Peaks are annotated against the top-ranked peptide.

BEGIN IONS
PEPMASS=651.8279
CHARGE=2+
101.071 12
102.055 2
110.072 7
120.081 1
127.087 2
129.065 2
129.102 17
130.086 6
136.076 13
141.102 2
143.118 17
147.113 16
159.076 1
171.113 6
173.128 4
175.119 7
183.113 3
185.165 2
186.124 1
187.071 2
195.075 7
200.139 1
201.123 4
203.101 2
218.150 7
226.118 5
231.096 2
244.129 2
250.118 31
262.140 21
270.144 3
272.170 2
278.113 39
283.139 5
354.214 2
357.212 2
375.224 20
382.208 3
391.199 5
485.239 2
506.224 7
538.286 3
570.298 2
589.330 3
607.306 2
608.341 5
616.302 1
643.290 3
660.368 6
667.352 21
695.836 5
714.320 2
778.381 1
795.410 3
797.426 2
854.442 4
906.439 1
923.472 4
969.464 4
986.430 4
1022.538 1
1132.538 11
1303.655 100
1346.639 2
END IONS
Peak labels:
ion	m/z
y1-H2O	129.102
a2	143.118
y1	147.113
Y immonium	136.076
Q immonium	101.071
y11	1132.538
y2	218.150
b5	506.224
H immonium	110.072
y1-NH3	130.086
b2	171.113
y7	660.368
y9	854.442
b10	986.430
y2-NH3	201.123
y6	589.330
b7	714.320
y8	797.426
y10++	485.239
y12-H2O++	607.306
y12++	616.302
y2-H2O	200.139
Call: AVYDGHAGSQVAK
Est. probability: 99%
Could also be: none close
Elemental formula: C56H87N17O19 | Calculated mass: 1301.6364 Da | Error: +3.7 ppm | Intensity explained: 31% | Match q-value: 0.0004 | Taxon: Mus musculus | Peptide ends: one end was not made by the enzyme

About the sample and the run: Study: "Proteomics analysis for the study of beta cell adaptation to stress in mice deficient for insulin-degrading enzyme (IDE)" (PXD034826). The sample derives from Mus musculus. Conditions of this sample: strain: NOD; material: pancreatic islets. The protease used was trypsin. Note that the instrument was timsTOF. The software merged each recognised isotope cluster into one peak at charge 1.